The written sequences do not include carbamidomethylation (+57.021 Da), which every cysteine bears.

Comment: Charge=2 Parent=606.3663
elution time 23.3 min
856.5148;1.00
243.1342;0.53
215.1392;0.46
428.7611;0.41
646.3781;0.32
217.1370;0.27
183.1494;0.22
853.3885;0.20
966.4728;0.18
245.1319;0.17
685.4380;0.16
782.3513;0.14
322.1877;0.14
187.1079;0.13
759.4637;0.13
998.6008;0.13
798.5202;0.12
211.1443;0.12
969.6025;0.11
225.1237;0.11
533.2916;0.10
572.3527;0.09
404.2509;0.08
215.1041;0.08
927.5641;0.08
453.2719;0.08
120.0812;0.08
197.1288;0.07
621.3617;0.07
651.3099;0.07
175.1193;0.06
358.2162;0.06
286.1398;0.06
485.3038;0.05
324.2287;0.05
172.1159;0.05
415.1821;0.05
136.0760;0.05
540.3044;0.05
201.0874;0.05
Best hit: ELLPILESVAK (0.99)
Error: +0.6 ppm
Peak labels:
  856.5148 y8
  243.1342 b2
  215.1392 a2
  428.7611 y8(2+)
  646.3781 y6
  183.1494 internal-LP-CO
  187.1079 internal-SV
  759.4637 y7
  211.1443 internal-LP
  969.6025 y9
  225.1237 b2-H2O
  533.2916 y5
  404.2509 y4
  453.2719 b4
  485.3038 y9(2+)
  324.2287 internal-LLP
  540.3044 internal-PILES
Likely also present: MLLAMVDDFR, charge 2, m/z 605.80; its peaks: y1 175.1193, b2 245.1319, y2 322.1877, b3 358.2162, y5 651.3099, y6 782.3513, y7 853.3885, y8 966.4728

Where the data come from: Derived from Vibrio cholerae O1 biovar El Tor str. N16961. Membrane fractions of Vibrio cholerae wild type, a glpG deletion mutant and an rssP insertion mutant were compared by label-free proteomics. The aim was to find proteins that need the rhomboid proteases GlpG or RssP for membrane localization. Experimental condition: strain: N16961; material: membrane fraction; fraction: gel band 10. The peptides come from proteins digested with trypsin. Mass spectrometer used: Orbitrap Fusion Lumos.